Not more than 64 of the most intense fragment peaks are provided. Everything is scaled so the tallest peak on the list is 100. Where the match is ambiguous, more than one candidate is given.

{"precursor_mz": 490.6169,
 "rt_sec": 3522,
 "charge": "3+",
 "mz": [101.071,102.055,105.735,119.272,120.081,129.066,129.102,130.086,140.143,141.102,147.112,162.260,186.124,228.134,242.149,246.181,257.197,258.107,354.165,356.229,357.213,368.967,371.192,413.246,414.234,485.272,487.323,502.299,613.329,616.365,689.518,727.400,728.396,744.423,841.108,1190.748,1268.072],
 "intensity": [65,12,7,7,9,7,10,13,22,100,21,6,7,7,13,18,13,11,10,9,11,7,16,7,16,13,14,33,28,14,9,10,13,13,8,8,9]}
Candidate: [+57.0215]-KVEAQLQELQVK (90%)
Mods: carbamidomethylation on the N-terminus
Chemical formula: C64H112N18O21
Error: +2.7 ppm
Matched intensity: 51%
Bond coverage: 9 of 11
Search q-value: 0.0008
Protein match: Myosin-9 (MYH9, P35579)
Protein's organism: Homo sapiens
Order taken from the database: V2-E3, L9-Q10
Fragment matches:
  147.112 y1+
  246.181 y2+
  487.323 y4+
  616.365 y5+
  744.423 y6+
  186.124 b1+
  414.234 b3+
  485.272 b4+
  613.329 b5+
  129.102 y1-H2O+
  130.086 y1-NH3+
  356.229 y3-H2O+
  357.213 y3-NH3+
  727.400 y6-NH3+
  257.197 a2+
  371.192 internal-LQE
  101.071 imm(Q)
  102.055 imm(E)

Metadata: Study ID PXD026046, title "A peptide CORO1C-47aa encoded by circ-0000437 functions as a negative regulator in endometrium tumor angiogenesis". Sample from Homo sapiens. Sample details: strain: Ishikawa; material: cells; treatment: anti-HA immunoprecipitation. Digest: trypsin. For these measurements the instrument was LTQ Orbitrap Elite and fragmentation was done by HCD.